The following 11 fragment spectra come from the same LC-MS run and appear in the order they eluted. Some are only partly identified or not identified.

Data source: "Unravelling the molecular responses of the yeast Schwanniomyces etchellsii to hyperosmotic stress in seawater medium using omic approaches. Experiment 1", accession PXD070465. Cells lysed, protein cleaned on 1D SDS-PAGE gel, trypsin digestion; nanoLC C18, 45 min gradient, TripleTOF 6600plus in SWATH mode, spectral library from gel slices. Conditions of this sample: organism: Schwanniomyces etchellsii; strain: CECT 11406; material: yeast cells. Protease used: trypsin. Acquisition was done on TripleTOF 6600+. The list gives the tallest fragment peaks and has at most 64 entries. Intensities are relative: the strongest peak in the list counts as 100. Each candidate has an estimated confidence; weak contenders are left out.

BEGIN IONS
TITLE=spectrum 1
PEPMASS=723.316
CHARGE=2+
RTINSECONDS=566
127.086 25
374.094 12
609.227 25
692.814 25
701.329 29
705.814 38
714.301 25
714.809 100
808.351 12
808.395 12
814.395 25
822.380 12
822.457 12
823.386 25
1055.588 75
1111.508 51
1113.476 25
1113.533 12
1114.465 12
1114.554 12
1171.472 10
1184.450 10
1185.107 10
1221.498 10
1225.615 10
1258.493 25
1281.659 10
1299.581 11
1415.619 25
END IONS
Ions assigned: nothing assigned
Proposed peptides: unidentified

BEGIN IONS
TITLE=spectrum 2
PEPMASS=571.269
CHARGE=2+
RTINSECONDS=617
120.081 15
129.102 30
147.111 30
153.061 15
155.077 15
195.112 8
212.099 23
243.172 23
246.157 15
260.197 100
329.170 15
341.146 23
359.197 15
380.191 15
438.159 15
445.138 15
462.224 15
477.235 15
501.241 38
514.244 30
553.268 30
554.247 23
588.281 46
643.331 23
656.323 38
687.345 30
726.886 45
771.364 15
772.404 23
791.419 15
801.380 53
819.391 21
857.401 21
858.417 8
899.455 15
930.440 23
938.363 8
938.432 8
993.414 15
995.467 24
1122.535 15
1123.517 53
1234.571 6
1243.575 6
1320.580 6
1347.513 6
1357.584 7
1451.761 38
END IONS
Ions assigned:
y6+ 801.38
y4+ 588.28
y3+ 501.24
y5+ 687.35
y8++ 514.24
b2+ 212.10
b3+ 341.15
b5+ 554.25
y7+ 930.44
b4-NH3+ 438.16
Proposed peptides:
* NPENVSYYR (95%)
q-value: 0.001 | Residues the ladder does not order: Y7-R9

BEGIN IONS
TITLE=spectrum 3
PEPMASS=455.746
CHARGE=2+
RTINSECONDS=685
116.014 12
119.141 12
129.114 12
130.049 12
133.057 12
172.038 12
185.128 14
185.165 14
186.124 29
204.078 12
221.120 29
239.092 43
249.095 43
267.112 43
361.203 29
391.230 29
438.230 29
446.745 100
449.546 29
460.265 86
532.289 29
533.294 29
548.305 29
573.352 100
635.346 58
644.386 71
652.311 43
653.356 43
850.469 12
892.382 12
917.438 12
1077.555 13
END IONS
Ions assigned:
precursor-H2O++ 446.75
y4+ 573.35
y3+ 460.27
y5+ 644.39
b2-H2O+ 249.10
b2+ 267.11
y2+ 361.20
y6++ 391.23
b5-H2O+ 532.29
int. AI 185.13
imm R 129.11
Proposed peptides:
* EHAIVWR (85%)
* something else (15%)
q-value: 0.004 | Residues the ladder does not order: W6-R7

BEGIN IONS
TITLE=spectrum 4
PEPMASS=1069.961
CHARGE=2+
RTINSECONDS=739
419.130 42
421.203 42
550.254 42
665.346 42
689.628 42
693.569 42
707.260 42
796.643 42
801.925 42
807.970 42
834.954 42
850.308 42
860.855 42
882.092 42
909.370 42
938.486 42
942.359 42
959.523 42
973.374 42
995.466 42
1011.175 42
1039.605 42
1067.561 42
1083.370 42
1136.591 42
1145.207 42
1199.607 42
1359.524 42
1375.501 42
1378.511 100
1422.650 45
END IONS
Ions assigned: nothing assigned
Proposed peptides: none found

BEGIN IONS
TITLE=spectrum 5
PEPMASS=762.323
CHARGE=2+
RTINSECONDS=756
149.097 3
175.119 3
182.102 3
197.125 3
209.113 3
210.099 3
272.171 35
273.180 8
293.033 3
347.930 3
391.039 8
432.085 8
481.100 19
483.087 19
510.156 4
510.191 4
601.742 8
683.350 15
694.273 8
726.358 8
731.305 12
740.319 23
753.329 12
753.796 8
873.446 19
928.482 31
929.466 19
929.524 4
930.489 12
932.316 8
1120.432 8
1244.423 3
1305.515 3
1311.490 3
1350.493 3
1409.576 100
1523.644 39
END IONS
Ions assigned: nothing assigned
Proposed peptides: unassigned

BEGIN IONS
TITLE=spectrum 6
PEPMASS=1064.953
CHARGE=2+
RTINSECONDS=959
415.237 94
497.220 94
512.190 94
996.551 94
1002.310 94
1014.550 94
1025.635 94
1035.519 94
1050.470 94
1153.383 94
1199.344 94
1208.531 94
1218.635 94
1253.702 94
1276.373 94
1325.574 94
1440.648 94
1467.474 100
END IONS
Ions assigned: nothing assigned
Proposed peptides: unassigned

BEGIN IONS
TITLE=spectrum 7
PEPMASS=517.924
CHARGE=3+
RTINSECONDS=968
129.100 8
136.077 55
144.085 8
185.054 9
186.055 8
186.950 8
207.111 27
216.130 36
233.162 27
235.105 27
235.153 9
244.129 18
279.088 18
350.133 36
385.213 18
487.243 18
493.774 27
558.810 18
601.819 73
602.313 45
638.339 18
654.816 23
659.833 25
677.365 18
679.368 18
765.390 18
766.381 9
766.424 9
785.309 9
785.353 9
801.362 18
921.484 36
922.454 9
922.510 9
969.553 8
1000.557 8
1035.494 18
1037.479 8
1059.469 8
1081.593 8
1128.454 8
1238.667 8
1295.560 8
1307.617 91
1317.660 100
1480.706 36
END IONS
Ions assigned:
y12+ 1317.66
y11++ 601.82
imm Y 136.08
b3+ 350.13
y13+ 1480.71
a2+ 207.11
b2+ 235.11
y9++ 493.77
Proposed peptides:
* AYDSEFLSPGRGPR (40%)
* something else (60%)

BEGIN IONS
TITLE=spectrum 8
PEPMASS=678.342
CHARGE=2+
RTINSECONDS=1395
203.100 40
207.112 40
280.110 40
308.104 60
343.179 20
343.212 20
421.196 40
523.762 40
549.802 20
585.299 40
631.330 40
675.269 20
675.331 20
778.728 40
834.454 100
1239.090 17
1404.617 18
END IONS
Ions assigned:
y7+ 834.45
b2+ 308.10
a2+ 280.11
b3+ 421.20
Proposed peptides:
* C[+57.0215]FLTPTIQGYR (40%)
* something else (60%)

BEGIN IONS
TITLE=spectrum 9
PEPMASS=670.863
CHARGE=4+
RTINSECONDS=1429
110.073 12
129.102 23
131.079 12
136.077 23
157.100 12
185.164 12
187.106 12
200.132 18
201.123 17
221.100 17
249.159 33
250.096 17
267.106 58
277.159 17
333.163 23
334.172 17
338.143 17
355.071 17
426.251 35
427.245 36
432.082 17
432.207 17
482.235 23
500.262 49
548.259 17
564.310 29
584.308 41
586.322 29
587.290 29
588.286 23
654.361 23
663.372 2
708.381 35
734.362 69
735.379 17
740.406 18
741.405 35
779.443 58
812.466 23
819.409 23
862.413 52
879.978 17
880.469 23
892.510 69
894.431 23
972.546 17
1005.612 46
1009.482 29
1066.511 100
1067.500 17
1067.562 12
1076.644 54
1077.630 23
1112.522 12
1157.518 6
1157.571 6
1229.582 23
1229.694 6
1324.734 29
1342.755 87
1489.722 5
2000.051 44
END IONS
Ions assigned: nothing assigned
Proposed peptides: none found

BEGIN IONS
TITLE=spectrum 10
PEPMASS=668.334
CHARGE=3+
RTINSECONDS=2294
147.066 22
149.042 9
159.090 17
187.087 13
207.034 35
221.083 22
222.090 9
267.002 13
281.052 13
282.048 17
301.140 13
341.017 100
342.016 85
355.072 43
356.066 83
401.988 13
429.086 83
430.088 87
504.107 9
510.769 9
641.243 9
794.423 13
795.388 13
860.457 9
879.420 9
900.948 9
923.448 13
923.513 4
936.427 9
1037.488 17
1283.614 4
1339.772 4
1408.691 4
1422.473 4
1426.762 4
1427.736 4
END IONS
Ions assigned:
y8+ 1037.49
imm W 159.09
y12++ 795.39
y7+ 923.45
y11-H2O+ 1408.69
Proposed peptides:
* WNLYYLLNEFEENKK (60%)
* something else (40%)

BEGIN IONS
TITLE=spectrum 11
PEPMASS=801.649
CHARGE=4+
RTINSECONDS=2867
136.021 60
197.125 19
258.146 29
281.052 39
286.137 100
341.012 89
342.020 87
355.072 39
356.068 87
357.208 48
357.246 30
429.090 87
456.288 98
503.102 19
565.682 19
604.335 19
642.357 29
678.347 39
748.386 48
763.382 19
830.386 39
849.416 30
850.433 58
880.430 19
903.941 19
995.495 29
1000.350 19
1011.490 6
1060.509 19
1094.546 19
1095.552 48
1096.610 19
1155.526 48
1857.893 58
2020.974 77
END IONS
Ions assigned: nothing assigned
Proposed peptides: not identified